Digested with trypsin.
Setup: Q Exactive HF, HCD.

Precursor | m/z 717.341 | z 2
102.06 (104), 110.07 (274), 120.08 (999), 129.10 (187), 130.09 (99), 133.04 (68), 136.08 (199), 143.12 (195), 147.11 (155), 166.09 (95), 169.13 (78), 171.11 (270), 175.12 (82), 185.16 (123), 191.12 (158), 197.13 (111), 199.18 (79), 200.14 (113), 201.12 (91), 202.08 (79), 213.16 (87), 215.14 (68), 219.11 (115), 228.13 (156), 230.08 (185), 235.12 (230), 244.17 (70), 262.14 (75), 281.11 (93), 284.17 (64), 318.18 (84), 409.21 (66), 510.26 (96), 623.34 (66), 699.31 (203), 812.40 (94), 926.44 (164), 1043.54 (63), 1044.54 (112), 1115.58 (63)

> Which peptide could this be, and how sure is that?
#1 PHSTFEININDF, 99%

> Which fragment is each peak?
102.06: imm E | 110.07: imm H | 120.08: imm F | 166.09: y1 | 235.12: b2 | 281.11: y2 | 699.31: b6 | 812.40: b7 | 926.44: b8

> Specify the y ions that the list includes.
y1 and y2.

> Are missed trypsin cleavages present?
No missed sites.